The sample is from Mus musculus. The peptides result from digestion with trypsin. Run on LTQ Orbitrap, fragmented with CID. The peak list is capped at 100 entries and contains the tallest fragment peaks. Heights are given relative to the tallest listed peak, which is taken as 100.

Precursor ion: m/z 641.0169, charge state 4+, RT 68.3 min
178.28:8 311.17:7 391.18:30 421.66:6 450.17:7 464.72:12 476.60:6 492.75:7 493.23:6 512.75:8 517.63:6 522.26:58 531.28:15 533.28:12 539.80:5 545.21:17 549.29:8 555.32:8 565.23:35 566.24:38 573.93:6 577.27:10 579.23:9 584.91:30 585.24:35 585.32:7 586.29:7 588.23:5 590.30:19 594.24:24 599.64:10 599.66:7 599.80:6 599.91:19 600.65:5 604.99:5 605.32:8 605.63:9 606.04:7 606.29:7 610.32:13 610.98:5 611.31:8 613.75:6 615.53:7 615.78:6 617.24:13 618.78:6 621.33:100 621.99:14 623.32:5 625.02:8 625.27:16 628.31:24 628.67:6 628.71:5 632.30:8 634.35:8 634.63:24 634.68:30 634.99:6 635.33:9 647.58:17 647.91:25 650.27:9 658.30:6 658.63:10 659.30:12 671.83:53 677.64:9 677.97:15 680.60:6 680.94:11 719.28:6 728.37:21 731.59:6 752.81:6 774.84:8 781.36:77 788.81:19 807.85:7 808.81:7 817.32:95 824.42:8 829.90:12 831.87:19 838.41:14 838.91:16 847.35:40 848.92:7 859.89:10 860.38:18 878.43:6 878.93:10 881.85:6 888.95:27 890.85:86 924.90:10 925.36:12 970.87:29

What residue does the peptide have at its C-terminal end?
K, that is, lysine.

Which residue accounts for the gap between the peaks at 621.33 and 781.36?
Gap of 160.03 observed, consistent with residue mass 160.03 for cysteine (C) with carbamidomethylation.

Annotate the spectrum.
[(522.26, "y4"), (621.33, "y5"), (311.17, "y5++"), (781.36, "y6"), (391.18, "y6++"), (464.72, "y7++"), (493.23, "y8++"), (774.84, "y12++"), (831.87, "y13++"), (860.38, "y14++"), (924.90, "y15++"), (421.66, "b7++"), (450.17, "b8++"), (788.81, "b13++"), (817.32, "b14++"), (545.21, "b14+++"), (890.85, "b15++"), (594.24, "b15+++"), (970.87, "b16++"), (647.58, "b16+++"), (680.60, "b17+++"), (808.81, "b14-NH3++"), (881.85, "b15-H2O++"), (625.02, "p-CH4SO++++"), (625.27, "p-CH4SO++++ isotope"), (647.91, "b16+++ isotope"), (680.94, "b17+++ isotope")]

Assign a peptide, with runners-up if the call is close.
1. GNHQEM(ox)EGNDRYEGFC(cam)VDM(ox)LK, probability 0.99

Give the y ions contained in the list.
y4, y5, y6, y7, y8, y12, y13, y14 and y15.

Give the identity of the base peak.
Ion y5 is the peak at m/z 621.33: the last 5 residues (VDMLK), charge 1+.

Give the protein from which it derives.
Glutamate receptor ionotropic, kainate 4 (Grik4, Q8BMF5), residues 433 to 453.